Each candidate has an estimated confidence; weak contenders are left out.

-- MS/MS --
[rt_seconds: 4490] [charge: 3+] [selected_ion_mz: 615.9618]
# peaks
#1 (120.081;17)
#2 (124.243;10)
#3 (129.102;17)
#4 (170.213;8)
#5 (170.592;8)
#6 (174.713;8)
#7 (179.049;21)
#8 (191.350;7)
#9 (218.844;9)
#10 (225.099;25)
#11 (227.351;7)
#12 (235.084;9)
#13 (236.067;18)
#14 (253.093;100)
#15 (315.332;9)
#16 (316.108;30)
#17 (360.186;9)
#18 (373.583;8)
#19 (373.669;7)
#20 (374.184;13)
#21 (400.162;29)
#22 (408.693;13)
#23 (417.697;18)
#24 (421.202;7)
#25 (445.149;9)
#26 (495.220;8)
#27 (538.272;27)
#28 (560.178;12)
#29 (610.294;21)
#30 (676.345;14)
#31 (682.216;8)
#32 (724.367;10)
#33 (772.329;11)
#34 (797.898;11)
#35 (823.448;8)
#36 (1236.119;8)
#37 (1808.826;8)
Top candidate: DHFPIHSLQVLNEHC(+57.02)
Chance of being right: 99%
Modifications: carbamidomethylation on C15
Precursor error: +0.4 ppm
Intensity explained: 59%
Organism: Trichoplusia ni
Order not fixed by the main ion series: D1-H2, P4-I5, L8-Q9, V10-N12
Interpreted peaks: y1 = 179.05; y2 = 316.11; y3 = 445.15; b2 = 253.09; b3 = 400.16; b5 = 610.29; b6(2+) = 374.18; b7(2+) = 417.70; b9(2+) = 538.27; b2-H2O = 235.08; b7-H2O(2+) = 408.69; a2 = 225.10; immonium F = 120.08

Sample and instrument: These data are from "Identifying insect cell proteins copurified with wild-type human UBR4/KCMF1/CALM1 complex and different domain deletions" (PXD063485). This one is from Trichoplusia ni. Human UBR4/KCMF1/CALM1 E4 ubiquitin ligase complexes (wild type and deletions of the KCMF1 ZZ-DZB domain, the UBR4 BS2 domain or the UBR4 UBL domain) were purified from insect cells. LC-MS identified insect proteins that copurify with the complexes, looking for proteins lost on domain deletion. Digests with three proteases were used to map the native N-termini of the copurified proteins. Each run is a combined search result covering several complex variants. The enzyme used for digestion was Asp-N. The peptide ions were fragmented by HCD; the mass spectrometer was Orbitrap Exploris 480.